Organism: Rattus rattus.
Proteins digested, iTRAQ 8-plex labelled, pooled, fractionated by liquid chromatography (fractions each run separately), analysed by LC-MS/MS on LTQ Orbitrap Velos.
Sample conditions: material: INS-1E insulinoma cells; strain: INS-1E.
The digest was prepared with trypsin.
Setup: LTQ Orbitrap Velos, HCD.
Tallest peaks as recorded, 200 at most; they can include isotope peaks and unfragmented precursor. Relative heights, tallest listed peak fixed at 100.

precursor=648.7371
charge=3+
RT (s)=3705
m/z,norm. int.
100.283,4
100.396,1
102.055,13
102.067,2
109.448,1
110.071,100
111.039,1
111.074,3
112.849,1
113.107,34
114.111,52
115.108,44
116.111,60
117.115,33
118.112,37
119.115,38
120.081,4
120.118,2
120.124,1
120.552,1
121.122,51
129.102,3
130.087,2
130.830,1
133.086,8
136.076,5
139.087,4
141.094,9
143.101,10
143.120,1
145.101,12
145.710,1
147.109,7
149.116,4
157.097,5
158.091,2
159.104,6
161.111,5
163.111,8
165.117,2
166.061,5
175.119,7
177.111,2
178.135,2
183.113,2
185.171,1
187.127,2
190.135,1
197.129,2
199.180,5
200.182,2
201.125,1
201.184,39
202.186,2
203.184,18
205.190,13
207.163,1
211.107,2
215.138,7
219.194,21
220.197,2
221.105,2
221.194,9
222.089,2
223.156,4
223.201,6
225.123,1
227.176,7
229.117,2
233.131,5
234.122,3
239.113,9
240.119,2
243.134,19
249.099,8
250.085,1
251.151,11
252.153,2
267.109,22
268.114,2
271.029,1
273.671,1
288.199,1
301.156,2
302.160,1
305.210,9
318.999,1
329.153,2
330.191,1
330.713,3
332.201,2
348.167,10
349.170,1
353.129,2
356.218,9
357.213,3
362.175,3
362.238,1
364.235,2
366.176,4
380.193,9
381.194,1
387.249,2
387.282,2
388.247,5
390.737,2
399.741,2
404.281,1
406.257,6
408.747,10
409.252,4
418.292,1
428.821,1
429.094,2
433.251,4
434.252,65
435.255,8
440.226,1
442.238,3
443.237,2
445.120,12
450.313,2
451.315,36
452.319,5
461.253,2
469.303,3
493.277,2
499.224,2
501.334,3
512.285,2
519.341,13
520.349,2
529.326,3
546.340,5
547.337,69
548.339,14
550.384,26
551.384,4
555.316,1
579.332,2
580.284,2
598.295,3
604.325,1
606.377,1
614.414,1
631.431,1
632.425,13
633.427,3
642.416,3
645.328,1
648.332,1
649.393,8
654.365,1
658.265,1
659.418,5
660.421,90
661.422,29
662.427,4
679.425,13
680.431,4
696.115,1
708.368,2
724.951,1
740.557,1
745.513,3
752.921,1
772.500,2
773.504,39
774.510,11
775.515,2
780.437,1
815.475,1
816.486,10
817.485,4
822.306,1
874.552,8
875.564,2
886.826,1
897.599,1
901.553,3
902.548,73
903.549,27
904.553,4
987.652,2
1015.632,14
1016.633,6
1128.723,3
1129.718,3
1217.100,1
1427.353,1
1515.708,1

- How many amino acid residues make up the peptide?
  Length: 11 residues.

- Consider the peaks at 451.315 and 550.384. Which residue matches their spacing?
  The difference is 99.069, which corresponds to valine (V), residue mass 99.068.

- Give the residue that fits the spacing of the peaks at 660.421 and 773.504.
  They sit 113.083 apart, and that matches leucine or isoleucine (L/I) (residue mass 113.084).

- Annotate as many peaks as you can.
  imm. E = 102.055; imm. H = 110.071; imm. H isotope = 111.074; reporter ion = 113.107; reporter ion = 114.111; reporter ion = 115.108; reporter ion = 116.111; reporter ion = 117.115; reporter ion = 118.112; reporter ion = 119.115; reporter ion = 120.118; reporter ion = 121.122; int LL-CO = 199.180; int LL-CO isotope = 200.182; int EV-CO = 201.125; int EV-H2O = 211.107; int LE-CO = 215.138; int LH-CO = 223.156; int LE-H2O = 225.123; int LL = 227.176; int EV = 229.117; int HE-CO = 239.113; int HE-CO isotope = 240.119; int LE = 243.134; int HE-H2O = 249.099; int LH = 251.151; int LH isotope = 252.153; int HE = 267.109; int HE isotope = 268.114; tag ion = 305.210; int HEV-H2O = 348.167; int HEV-H2O isotope = 349.170; int LLE = 356.218; int LHE-H2O = 362.175; int ILH = 364.235; int HEV = 366.176; int LHE = 380.193; int LHE isotope = 381.194; y4-H2O++ = 399.741; a1 = 406.257; y4++ = 408.747; y4++ isotope = 409.252; b1 = 434.252; b1 isotope = 435.255; y1 = 451.315; y1 isotope = 452.319; int LLLE = 469.303; int EILH = 493.277; a2 = 519.341; a2 isotope = 520.349; b2-H2O = 529.326; b2 = 547.337; b2 isotope = 548.339; y2 = 550.384; y2 isotope = 551.384; a3 = 632.425; a3 isotope = 633.427; b3-H2O = 642.416; b3 = 660.421; y3-H2O = 661.422; y3-H2O isotope = 662.427; y3 = 679.425; y3 isotope = 680.431; a4 = 745.513; b4 = 773.504; b4 isotope = 774.510; b4 2nd isotope = 775.515; y4 = 816.486; y4 isotope = 817.485; a5 = 874.552; a5 isotope = 875.564; b5 = 902.548; b5 isotope = 903.549; b5 2nd isotope = 904.553; b6 = 1015.632; b6 isotope = 1016.633; b7 = 1128.723; b7 isotope = 1129.718

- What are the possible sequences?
  [+304.2054]-ELLLEILHEVK[+304.2054] (prob. 99%)

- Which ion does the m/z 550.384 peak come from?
  m/z 550.384 is due to y2, that is, the last 2 residues (VK), charge 1+.

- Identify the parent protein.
  ERO1-like protein alpha (Ero1a, Q8R4A1, Rattus norvegicus), residues 338 to 348.

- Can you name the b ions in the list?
  b1, b2, b3, b4, b5, b6 and b7.

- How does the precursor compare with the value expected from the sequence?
  Against the calculated m/z of 648.7378, the error is -1.1 ppm.